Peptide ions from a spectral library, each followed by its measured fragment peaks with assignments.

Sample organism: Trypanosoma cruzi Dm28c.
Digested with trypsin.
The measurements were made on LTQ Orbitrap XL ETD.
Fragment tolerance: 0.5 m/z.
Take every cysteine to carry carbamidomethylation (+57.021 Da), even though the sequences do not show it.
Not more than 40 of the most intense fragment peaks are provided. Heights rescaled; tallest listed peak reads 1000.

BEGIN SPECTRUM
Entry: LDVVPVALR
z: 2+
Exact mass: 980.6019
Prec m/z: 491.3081
  (555.4,1000) <y5>
  (427.3,332) <b4>
  (328.2,230) <b3>
  (556.4,213) <y5 M+1>
  (399.3,158) <a4>
  (654.5,156) <y6>
  (753.5,133) <y7>
  (428.3,55) <b4 M+1>
  (655.5,43) <y6 M+1>
  (229.1,43) <b2>
  (636.1,43)
  (278.3,39) <y5^2>
  (381.3,37)
  (754.5,35) <y7 M+1>
  (409.3,31) <b4-18>
  (314.2,31)
  (579.4,31)
  (329.2,25)
  (400.3,25)
  (446.3,22)
  (578.6,20)
  (455.2,19)
  (445.2,18)
  (461.5,17)
  (382.3,17)
  (524.6,16)
  (533.6,16)
  (635.1,16)
  (423.9,15)
  (565.4,15)
  (359.2,15)
  (201.2,15)
  (447.3,14)
  (183.1,14)
  (458.5,13)
  (300.2,12)
  (405.0,12)
  (464.5,12)
  (283.2,12)
  (590.3,12)
END SPECTRUM
Conf.: 99%

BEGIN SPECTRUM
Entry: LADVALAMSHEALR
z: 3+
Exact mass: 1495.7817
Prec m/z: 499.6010
  (657.0,1000) <y12^2>
  (550.0,294) <y10^2>
  (692.6,222) <y13^2>
  (657.9,148)
  (599.5,116) <y11^2>
  (514.6,83) <y9^2>
  (693.5,46)
  (185.2,44) <b2>
  (300.1,43) <b3>
  (371.3,42) <a4>
  (813.6,37)
  (550.8,36)
  (457.7,33) <y8^2>
  (458.4,30)
  (422.4,26) <y7^2>
  (647.9,22) <y12-18^2>
  (399.3,22) <b4>
  (157.0,19)
  (442.7,19)
  (470.3,19)
  (700.5,18)
  (407.6,17)
  (472.3,17)
  (814.6,17)
  (454.3,16)
  (401.4,16)
  (471.3,15)
  (595.3,14)
  (600.4,14)
  (286.2,14)
  (468.4,13)
  (357.0,13)
  (697.7,13)
  (602.5,13)
  (453.3,12)
  (467.6,12)
  (586.5,12)
  (914.4,12)
  (396.3,11)
  (843.5,11)
END SPECTRUM
Conf.: 99%

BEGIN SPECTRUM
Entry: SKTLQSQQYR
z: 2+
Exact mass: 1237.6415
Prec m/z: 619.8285
  (574.3,1000)
  (585.3,899)
  (1023.4,672) <y8>
  (584.2,665)
  (576.5,613) <y9^2>
  (681.3,570) <y5>
  (588.5,542)
  (575.3,517)
  (590.4,502)
  (594.0,495)
  (591.2,478)
  (809.3,476) <y6>
  (922.5,463) <y7>
  (587.3,458)
  (561.3,414)
  (583.2,397)
  (556.2,391)
  (558.3,375) <b5>
  (592.1,372)
  (593.0,343)
  (573.3,341)
  (560.3,339)
  (589.3,327)
  (579.3,326)
  (586.4,308)
  (546.3,305)
  (559.3,300)
  (571.4,296)
  (568.5,286)
  (570.5,281)
  (1024.5,271) <y8 M+1>
  (557.2,259)
  (580.3,259)
  (541.3,236) <b5-17>
  (566.1,235)
  (577.4,227)
  (532.2,224)
  (569.3,223)
  (504.3,220)
  (1005.5,219) <y8-18>
END SPECTRUM
Conf.: 99%

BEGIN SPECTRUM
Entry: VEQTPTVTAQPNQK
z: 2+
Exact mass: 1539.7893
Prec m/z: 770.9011
  (1083.6,1000) <y10>
  (486.3,689) <y4>
  (786.5,611) <y7>
  (1084.7,406) <y10 M+1>
  (617.2,298)
  (647.9,291)
  (1055.6,272) <b10>
  (737.5,260) <b7-18>
  (787.5,233) <y7 M+1>
  (685.5,230) <y6>
  (458.4,202) <b4>
  (648.5,202)
  (1037.6,200) <b10-18>
  (616.4,188)
  (510.3,170)
  (1184.7,166) <y11>
  (742.3,161)
  (614.4,158) <y5>
  (684.3,156)
  (656.8,154) <y12^2>
  (738.5,141)
  (542.6,137) <y10^2>
  (465.2,116)
  (487.4,115) <y4 M+1>
  (639.8,109)
  (1185.7,109) <y11 M+1>
  (927.6,109) <b9>
  (1056.8,103)
  (597.5,102)
  (638.9,101)
  (736.2,100)
  (440.4,99) <b4-18>
  (735.3,94)
  (683.3,87)
  (986.7,80) <y9>
  (719.6,78)
  (909.5,78) <b9-18>
  (584.5,75)
  (469.3,75) <y4-17>
  (718.6,70)
END SPECTRUM
Conf.: 99%

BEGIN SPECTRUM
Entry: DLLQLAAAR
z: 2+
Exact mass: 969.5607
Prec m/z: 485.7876
  (629.4,1000) <y6>
  (501.3,882) <y5>
  (388.2,789) <y4>
  (597.9,593)
  (371.8,538) <y7^2>
  (342.2,433) <b3>
  (317.2,427) <y3>
  (742.5,422) <y7>
  (583.4,396) <b5>
  (201.1,345) <a2>
  (654.4,339) <b6>
  (229.0,335) <b2>
  (630.4,225) <y6 M+1>
  (502.3,209) <y5 M+1>
  (246.1,203) <y2>
  (725.4,191) <b7>
  (440.2,174)
  (242.1,153)
  (458.2,136)
  (796.5,123) <b8>
  (457.3,123)
  (449.2,119)
  (743.5,116) <y7 M+1>
  (441.2,116)
  (439.2,115)
  (389.3,110) <y4 M+1>
  (450.3,108)
  (655.4,102) <b6 M+1>
  (355.2,94)
  (451.3,88)
  (566.4,85) <b5-17>
  (584.3,80) <b5 M+1>
  (453.5,79)
  (555.4,75) <a5>
  (422.3,74)
  (598.9,74)
  (175.2,74) <y1>
  (318.2,70)
  (363.3,70)
  (343.2,68)
END SPECTRUM
Conf.: 99%